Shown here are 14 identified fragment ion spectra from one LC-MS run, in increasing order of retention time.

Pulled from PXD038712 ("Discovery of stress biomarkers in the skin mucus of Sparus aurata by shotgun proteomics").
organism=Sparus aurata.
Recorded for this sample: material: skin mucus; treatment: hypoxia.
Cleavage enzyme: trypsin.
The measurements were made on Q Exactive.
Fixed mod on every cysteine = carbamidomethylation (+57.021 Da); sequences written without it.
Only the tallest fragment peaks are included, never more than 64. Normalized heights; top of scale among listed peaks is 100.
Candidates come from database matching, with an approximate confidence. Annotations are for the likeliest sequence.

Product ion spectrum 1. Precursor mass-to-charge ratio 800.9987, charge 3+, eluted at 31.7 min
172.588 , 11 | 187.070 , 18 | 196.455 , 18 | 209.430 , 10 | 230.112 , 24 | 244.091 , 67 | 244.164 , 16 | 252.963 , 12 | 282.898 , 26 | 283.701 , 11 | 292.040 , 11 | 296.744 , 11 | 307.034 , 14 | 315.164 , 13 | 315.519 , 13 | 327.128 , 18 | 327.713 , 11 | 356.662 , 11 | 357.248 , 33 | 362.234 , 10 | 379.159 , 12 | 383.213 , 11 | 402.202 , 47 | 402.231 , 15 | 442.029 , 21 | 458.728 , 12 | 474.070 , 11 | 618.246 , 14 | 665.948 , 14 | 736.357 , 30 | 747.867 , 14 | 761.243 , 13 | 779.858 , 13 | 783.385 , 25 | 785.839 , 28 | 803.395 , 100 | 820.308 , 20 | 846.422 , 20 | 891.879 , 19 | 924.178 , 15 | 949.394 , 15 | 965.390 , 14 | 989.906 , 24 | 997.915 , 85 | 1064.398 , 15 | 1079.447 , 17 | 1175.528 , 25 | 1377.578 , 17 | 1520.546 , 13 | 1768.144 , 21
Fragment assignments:
  803.395 y8
  997.915 y19++
  244.091 b3
  402.202 y8++
  1175.528 y12
  891.879 y17++
  327.128 internal PDN
  1377.578 y14
  1079.447 y20++
  949.394 y18++
  618.246 internal PDNYQ
  379.159 internal YQS
Possible sequences:
#1 GGEYPDNYQSDGEGEPGSGSRDK | 0.90

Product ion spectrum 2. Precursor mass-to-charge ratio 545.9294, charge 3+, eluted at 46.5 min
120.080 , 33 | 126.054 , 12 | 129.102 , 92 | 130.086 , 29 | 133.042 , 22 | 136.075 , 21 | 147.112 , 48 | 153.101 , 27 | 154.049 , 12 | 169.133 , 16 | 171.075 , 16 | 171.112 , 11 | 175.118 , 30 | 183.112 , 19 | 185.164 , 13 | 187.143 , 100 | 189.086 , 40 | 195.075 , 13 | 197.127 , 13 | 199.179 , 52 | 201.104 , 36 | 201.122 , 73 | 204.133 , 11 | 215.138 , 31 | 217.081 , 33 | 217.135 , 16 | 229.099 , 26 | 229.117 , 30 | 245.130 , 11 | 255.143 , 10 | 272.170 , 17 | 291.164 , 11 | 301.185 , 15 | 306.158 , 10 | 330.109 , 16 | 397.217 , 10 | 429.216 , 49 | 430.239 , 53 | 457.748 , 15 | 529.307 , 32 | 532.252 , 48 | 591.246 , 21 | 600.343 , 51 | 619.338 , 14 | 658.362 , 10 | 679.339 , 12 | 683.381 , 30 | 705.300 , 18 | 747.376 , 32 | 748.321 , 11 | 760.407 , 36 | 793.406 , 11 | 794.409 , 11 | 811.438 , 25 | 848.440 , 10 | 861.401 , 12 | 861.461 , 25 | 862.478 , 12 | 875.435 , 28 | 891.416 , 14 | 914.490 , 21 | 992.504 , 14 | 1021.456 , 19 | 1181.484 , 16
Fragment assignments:
  129.102 y1-H2O
  199.179 a2
  147.112 y1
  130.086 y1-NH3
  133.042 immonium C(cam)
  591.246 y9++
  1021.456 y8
  705.300 y11++
  1181.484 y9
Possible sequences:
#1 IIDLCDNEEQMKK | 0.90
Likely also present: TLQM[Oxidation]AVSAPR/2 at m/z 545.29, with y1 175.118, b2 215.138, y2 272.170, y4 430.239, y5 529.307, y6 600.343, y7 747.376, y8 875.435

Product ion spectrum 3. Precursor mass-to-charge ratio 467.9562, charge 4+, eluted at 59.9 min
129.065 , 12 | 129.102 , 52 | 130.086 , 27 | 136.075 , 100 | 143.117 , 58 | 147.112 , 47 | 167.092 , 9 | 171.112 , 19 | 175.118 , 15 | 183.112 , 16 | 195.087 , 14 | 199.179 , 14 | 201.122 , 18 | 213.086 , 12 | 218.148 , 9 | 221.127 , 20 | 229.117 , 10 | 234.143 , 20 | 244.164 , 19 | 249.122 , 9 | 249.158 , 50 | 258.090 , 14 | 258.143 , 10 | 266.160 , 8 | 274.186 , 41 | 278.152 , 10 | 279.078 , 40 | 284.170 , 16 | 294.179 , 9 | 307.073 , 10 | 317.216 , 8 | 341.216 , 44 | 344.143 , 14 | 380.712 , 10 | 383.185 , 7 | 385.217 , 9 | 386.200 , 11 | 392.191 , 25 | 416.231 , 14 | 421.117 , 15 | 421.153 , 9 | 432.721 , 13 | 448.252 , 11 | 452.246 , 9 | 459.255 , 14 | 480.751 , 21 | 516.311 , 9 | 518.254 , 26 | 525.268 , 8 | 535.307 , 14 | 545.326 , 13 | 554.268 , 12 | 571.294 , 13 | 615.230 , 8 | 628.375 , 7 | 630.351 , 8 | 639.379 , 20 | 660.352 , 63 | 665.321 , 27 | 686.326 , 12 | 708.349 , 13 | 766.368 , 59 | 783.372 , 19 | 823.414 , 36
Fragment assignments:
  136.075 immonium Y
  129.102 y1-H2O
  147.112 y1
  130.086 y1-NH3
  392.191 y6++
  783.372 y6
  284.170 y2
  344.143 internal LDD
  571.294 y4
  129.065 b2
  554.268 y4-NH3
  686.326 y5
  421.153 internal PCY
  266.160 y2-H2O
  383.185 y6-H2O++
Possible sequences:
#1 GAGHPCYLDDPDTWHK | 0.90
Likely also present: LYDIDVAK/2 at m/z 468.75, with y2 218.148, y3 317.216, y5 545.326, y6 660.352, y7 823.414

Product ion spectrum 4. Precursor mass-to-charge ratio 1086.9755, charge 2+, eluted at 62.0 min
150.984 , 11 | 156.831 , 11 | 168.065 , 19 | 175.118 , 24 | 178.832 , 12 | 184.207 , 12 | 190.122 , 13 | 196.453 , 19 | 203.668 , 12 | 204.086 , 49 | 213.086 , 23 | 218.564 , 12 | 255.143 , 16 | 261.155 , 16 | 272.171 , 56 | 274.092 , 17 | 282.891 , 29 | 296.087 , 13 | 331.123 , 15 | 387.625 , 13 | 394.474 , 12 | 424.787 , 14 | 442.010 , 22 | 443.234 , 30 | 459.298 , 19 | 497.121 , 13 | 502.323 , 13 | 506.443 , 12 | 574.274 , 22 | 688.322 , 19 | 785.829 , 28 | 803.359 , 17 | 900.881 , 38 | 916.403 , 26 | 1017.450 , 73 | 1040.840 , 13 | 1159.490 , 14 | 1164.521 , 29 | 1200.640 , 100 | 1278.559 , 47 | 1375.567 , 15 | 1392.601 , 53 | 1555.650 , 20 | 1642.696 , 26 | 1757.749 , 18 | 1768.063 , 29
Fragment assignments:
  1017.450 y9
  272.171 y2
  1392.601 y12
  1278.559 y11
  443.234 y4
  1164.521 y10
  1642.696 y14
  916.403 y8
  175.118 y1
  574.274 y5
  688.322 y6
  255.143 y2-NH3
  1375.567 y12-NH3
  331.123 internal SQD
Possible sequences:
#1 LSSQDSYNNFTNNNMGNPR | 0.99

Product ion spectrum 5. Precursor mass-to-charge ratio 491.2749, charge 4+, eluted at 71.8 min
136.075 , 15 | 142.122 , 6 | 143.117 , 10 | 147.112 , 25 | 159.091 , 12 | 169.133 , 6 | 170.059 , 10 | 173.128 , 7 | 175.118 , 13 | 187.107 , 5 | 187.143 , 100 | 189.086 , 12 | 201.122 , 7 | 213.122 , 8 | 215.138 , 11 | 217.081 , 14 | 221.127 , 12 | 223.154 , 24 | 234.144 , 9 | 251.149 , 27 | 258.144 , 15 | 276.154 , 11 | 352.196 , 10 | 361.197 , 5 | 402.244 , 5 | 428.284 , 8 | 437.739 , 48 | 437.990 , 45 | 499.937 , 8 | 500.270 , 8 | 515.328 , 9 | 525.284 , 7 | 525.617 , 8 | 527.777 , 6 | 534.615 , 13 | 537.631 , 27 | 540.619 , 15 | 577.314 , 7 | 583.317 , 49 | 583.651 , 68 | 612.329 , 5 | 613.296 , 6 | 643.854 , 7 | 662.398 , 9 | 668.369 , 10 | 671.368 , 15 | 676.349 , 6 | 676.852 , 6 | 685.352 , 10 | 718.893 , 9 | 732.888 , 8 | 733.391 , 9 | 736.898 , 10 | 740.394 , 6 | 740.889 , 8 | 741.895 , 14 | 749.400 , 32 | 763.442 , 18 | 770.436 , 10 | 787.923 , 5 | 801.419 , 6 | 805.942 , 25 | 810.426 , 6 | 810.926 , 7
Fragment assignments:
  187.143 a2
  583.651 y15+++ isotope
  583.317 y15+++
  437.739 y15++++
  437.990 y15++++ isotope
  749.400 y13++
  537.631 y14+++
  805.942 y14++
  147.112 y1
  258.144 y2-H2O
  276.154 y2
  215.138 b2
  770.436 b14-H2O++
  352.196 b3
  740.889 y13-NH3++
  500.270 y13+++ isotope
  499.937 y13+++
  740.394 y13-H2O++
  527.777 y9++
Possible sequences:
#1 TIHLSSIRPPRIEGEEK | 0.90

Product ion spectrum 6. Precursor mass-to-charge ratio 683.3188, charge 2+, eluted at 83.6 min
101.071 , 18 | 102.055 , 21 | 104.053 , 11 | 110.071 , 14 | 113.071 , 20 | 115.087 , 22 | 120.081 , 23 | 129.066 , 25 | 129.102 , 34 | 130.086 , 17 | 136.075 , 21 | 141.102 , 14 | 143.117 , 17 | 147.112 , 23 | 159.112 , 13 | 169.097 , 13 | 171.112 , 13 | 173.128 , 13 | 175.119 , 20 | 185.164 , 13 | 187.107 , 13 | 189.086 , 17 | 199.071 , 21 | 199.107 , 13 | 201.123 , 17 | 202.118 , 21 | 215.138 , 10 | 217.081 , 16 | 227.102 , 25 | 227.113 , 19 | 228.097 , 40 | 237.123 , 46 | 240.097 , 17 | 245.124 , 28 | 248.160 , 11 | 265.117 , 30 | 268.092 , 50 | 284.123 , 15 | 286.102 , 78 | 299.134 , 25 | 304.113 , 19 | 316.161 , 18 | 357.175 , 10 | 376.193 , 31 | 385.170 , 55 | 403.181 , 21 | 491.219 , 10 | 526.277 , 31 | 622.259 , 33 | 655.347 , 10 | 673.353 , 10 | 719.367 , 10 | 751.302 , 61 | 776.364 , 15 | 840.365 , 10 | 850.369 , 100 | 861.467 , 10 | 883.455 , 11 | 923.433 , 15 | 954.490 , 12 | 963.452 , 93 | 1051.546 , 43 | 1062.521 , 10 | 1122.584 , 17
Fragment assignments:
  850.369 y7
  963.452 y8
  286.102 b3-H2O
  751.302 y6
  385.170 b4-H2O
  622.259 y5
  376.193 y3
  245.124 y2-NH3
  199.071 b2-H2O
  102.055 immonium E
  403.181 b4
  175.119 y1
  304.113 b3
  189.086 a2
  217.081 b2
  169.097 internal SV-H2O
  159.112 internal SV-CO
  187.107 internal SV
  104.053 immonium M
  491.219 y4
  1062.521 y9
Possible sequences:
#1 DTSVIVEMDNSR | 0.99

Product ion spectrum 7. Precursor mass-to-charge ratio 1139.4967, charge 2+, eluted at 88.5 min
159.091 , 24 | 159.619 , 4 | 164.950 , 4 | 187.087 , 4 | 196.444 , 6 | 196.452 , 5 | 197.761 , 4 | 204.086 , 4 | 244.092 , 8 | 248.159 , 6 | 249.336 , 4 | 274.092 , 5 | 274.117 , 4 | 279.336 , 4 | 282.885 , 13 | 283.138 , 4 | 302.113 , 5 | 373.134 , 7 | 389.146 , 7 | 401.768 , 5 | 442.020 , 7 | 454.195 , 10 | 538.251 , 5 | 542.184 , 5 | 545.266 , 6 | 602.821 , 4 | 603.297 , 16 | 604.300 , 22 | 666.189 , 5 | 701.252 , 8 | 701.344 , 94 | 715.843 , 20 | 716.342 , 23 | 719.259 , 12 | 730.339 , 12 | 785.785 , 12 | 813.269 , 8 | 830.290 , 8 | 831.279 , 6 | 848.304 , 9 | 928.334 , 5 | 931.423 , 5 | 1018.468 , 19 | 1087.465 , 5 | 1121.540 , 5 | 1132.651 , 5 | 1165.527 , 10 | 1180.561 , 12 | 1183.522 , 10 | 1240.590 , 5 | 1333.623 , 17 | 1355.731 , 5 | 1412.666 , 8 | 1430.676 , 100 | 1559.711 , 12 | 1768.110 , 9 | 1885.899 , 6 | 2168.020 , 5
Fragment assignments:
  1430.676 y14
  701.344 y7
  159.091 immonium W
  716.342 y14++ isotope
  604.300 y6
  715.843 y14++
  1018.468 y10
  1333.623 y13
  719.259 b6
  1559.711 y15
  454.195 internal PGPSD
  1165.527 y11
  848.304 b7
  830.290 b7-H2O
  244.092 internal NE
  1412.666 y14-H2O
  701.252 b6-H2O
  389.146 b3
  373.134 internal NEE
  831.279 b7-NH3
  248.159 y2
  1087.465 y20-NH3++
  931.423 y9
  302.113 internal DW
  928.334 b8-NH3
  274.117 internal WS
Possible sequences:
#1 SDWSNEEPPAFSTEPGPSDTK | 0.99

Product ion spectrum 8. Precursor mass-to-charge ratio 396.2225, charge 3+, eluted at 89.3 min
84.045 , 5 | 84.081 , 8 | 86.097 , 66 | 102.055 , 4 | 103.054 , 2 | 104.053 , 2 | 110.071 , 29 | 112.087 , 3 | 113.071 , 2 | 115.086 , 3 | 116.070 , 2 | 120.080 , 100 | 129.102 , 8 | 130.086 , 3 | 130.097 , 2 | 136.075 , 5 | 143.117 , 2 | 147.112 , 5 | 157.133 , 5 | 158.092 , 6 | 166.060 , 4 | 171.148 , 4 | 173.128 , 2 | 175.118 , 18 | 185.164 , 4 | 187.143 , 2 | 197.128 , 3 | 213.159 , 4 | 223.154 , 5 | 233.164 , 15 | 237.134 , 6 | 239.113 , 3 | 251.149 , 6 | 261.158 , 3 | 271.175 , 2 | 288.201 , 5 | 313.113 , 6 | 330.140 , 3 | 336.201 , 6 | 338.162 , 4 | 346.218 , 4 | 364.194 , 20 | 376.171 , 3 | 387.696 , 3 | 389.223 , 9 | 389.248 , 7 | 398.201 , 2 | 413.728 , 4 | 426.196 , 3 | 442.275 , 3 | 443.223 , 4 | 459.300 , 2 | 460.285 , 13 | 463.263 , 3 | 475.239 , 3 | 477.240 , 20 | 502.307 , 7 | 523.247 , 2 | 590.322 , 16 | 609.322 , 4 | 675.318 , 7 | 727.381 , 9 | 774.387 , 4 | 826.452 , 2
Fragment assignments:
  86.097 immonium L/I
  364.194 b6++
  727.381 b6
  129.102 y1-H2O
  84.081 immonium K-NH3
  251.149 b4++
  147.112 y1
  84.045 immonium E-H2O
  102.055 immonium E
  413.728 b7++
  130.086 y1-NH3
  463.263 b8++
  826.452 b7
Possible sequences:
#1 KVCIPEVVDK | 0.90

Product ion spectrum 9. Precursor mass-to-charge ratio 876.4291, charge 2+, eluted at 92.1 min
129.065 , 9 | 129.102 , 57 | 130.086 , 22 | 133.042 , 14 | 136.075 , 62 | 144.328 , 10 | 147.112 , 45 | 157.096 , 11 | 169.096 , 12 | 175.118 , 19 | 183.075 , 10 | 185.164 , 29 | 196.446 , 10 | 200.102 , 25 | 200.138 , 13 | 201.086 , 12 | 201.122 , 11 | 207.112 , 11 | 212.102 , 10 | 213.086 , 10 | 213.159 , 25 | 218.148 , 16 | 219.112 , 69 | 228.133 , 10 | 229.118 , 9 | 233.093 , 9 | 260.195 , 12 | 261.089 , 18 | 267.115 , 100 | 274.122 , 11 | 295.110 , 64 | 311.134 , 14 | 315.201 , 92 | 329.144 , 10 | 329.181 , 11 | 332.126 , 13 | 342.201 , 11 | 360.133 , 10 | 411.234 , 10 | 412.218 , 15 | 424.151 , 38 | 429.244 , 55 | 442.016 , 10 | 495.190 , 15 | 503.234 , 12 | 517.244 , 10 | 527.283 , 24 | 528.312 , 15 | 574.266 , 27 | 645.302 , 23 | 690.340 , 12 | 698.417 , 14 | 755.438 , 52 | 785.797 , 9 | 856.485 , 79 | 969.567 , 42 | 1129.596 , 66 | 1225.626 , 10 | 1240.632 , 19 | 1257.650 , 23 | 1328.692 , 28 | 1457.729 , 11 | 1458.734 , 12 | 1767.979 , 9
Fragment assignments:
  267.115 a2
  315.201 y3
  856.485 y9
  1129.596 y11
  295.110 b2
  136.075 immonium Y
  129.102 y1-H2O
  429.244 y4
  755.438 y8
  147.112 y1
  969.567 y10
  424.151 b3
  185.164 internal LV-CO
  1328.692 y13
  200.102 internal AQ
  213.159 internal LV
  1257.650 y12
  130.086 y1-NH3
  1240.632 y12-NH3
  261.089 internal ME
  218.148 y2
  495.190 b4
  528.312 y5
  412.218 y4-NH3
  311.134 internal EAQ-H2O
  133.042 immonium C(cam)
  698.417 y7
  332.126 internal MEA
  200.138 y2-H2O
  169.096 internal PA
  1458.734 y14 isotope
  201.086 internal EA
  274.122 internal CL
  329.181 internal LTGG
  1457.729 y14
  201.122 y2-NH3
  228.133 internal GGL
  411.234 y4-H2O
  212.102 internal NP
  183.075 internal EA-H2O
  329.144 internal EAQ
  360.133 internal AQC
  233.093 internal ME-CO
Possible sequences:
#1 YMEAQCLTGGLVNPAK | 0.99

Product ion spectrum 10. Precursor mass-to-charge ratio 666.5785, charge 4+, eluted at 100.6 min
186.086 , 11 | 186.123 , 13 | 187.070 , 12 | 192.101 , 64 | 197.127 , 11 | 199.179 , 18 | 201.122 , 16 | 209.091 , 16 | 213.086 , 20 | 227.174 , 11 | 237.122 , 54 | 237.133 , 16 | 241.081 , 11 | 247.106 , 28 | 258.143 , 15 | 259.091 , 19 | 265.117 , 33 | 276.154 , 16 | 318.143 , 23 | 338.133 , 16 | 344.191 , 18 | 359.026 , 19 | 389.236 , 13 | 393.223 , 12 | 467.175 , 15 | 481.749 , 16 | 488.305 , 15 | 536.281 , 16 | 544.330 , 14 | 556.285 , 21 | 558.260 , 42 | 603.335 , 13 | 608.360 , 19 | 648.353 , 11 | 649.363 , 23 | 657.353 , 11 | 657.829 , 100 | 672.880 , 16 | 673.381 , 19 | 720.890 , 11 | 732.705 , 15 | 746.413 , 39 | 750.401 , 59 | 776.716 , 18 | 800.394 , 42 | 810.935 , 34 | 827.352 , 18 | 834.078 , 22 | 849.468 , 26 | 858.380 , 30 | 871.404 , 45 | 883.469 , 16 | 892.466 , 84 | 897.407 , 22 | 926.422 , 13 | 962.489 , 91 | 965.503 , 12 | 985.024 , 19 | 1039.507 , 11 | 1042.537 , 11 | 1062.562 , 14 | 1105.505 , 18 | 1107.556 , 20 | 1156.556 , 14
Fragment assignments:
  892.466 y15++
  237.122 a2
  800.394 y21+++
  746.413 y13++
  810.935 y14++
  265.117 b2
  247.106 b2-H2O
  318.143 b3-H2O
  834.078 y22+++
  985.024 y17++
  608.360 y11++
  673.381 y12++ isotope
  776.716 y20+++
  672.880 y12++
  883.469 y15-H2O++
  544.330 y10++
  1042.537 y18++
Possible sequences:
#1 YTADEDGKYEFEQTSATVLALRR | 0.99

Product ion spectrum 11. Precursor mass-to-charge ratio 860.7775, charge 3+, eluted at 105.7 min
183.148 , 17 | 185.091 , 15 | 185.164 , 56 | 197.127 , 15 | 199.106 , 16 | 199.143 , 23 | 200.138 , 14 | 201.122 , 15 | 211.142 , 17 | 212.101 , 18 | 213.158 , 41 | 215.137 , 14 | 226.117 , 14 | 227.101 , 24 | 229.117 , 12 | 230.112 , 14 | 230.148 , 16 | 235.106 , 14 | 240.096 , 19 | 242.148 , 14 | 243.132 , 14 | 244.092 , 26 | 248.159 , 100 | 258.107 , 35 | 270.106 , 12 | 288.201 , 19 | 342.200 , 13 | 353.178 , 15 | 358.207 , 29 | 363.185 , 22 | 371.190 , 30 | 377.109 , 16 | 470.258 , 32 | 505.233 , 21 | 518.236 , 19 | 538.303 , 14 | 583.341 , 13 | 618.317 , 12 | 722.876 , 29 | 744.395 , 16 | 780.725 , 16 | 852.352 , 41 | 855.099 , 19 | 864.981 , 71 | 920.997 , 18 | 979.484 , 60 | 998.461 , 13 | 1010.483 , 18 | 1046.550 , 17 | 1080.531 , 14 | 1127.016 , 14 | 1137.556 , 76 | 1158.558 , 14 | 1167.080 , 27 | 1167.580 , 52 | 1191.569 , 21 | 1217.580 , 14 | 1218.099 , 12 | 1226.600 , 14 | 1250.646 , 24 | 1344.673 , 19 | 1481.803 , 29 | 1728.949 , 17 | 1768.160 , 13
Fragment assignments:
  248.159 y2
  864.981 y16++
  1167.580 b21++ isotope
  852.352 b7
  1167.080 b21++
  363.185 y3
  855.099 precursor-NH3+++
  920.997 y17-NH3++
  1728.949 y16
  1046.550 y19++
  230.148 y2-H2O
  377.109 internal CES
  242.148 internal GIA
  1158.558 b21-NH3++
  1226.600 y22++
  200.138 b2
  1218.099 y22-NH3++
Possible sequences:
#1 KACESFEPGSIQYRPIGIALDTK | 0.90
Likely also present: VIEQLGTPSQEFLMK/2 at m/z 860.45, with b2 213.158, b3 342.200, b4 470.258, y4 538.303, b5 583.341, y8 979.484, y9 1080.531, y10 1137.556

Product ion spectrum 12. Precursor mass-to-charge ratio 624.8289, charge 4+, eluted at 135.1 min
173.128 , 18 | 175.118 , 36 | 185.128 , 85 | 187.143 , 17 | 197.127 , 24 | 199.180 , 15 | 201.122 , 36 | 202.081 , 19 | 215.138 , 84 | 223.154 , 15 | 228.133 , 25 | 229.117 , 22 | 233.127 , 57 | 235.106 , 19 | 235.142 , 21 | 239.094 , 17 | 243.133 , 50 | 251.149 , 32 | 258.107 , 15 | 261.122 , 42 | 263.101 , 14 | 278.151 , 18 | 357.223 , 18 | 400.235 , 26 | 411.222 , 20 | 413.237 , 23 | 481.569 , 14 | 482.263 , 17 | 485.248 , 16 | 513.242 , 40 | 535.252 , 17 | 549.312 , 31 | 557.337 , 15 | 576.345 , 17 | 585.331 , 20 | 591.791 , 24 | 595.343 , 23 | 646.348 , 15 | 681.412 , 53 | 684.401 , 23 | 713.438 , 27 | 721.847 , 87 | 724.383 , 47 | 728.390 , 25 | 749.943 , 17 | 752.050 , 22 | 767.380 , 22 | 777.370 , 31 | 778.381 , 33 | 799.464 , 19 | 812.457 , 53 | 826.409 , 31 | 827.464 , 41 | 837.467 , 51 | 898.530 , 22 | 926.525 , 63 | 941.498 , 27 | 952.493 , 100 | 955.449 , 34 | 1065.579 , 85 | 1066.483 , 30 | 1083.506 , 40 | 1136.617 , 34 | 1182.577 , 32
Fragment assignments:
  721.847 y11++
  215.138 a2
  926.525 b8
  243.133 b2
  261.122 y2-NH3
  827.464 b7
  1083.506 y8
  955.449 y7
  1182.577 y9
  826.409 y6
  777.370 y12-NH3++
  1066.483 y8-NH3
  728.390 b6
  591.791 y9++
  898.530 a8
  752.050 y18+++
  799.464 a7
  357.223 internal SLR
  278.151 y2
  535.252 y4
  481.569 y11+++
Possible sequences:
#1 LESLREVVQPYVQEYKEQMK | 0.90

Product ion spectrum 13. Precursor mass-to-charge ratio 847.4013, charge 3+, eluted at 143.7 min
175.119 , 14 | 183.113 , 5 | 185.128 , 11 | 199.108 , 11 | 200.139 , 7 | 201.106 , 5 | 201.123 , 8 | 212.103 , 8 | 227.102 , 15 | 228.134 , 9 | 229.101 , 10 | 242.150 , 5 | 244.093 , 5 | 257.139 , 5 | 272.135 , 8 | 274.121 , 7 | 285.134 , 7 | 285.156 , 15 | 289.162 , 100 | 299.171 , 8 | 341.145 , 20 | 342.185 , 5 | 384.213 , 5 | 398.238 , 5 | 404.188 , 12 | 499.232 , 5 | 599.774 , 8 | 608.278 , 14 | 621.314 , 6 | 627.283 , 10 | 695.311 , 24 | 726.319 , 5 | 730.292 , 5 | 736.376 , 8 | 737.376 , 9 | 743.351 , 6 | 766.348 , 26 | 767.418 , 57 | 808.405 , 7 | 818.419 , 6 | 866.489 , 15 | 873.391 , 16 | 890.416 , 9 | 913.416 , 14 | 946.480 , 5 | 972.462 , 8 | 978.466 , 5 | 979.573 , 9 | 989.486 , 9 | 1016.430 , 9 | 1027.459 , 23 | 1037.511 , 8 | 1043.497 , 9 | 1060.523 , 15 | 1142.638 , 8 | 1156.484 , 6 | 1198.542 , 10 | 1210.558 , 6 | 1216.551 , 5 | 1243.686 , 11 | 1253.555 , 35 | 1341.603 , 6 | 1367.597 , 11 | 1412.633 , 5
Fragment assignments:
  285.134 b2
  1210.558 y10
  1341.603 y11
  730.292 b6
  1412.633 y12
  499.232 b9-H2O++
  257.139 a2
  946.480 y17-H2O++
  978.466 y8
Possible sequences:
#1 HFCADVVSVLAMTMSGERECLK | 0.90

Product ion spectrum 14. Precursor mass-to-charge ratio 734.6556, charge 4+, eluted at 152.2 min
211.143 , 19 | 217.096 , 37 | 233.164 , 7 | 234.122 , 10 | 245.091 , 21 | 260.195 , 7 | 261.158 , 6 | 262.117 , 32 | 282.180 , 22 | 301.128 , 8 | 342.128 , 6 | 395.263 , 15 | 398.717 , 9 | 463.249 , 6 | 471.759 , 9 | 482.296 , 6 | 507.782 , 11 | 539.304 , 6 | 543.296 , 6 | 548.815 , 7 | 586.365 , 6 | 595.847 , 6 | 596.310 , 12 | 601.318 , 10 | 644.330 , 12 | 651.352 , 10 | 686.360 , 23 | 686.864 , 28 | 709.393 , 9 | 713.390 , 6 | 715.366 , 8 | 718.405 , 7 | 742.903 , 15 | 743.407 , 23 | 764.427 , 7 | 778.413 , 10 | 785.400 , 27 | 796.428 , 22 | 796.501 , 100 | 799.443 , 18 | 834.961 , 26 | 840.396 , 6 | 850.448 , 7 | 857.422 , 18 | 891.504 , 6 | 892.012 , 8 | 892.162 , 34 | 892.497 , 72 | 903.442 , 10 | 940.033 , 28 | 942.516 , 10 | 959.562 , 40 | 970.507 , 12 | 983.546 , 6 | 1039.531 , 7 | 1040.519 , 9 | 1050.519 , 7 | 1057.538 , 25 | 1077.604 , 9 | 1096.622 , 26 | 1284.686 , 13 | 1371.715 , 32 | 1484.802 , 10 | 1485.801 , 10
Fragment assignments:
  796.501 y7
  892.497 y24+++ isotope
  959.562 y8
  892.162 y24+++
  1371.715 y12
  262.117 b2
  940.033 y17++
  686.864 y12++ isotope
  834.961 y15++
  1096.622 y9
  1057.538 b9
  743.407 y13++ isotope
  686.360 y12++
  282.180 internal PLA
  245.091 b2-NH3
  211.143 internal PI
  799.443 y14++
  857.422 b7
  742.903 y13++
  395.263 internal PLAL
  1284.686 y11
  596.310 internal PIRDN
  970.507 b8
  942.516 a8
  234.122 a2
  1485.801 y13 isotope
  1484.802 y13
  1040.519 b9-NH3
  709.393 internal PIRDNI
  892.012 y16++ isotope
  301.128 internal HY
  548.815 y9++
  850.448 b23+++
  1039.531 b9-H2O
  840.396 b7-NH3
  586.365 y5
  891.504 y16++
  983.546 y18++
Possible sequences:
#1 FNPIRDNISPLALISGMHYPLAQLVR | 0.99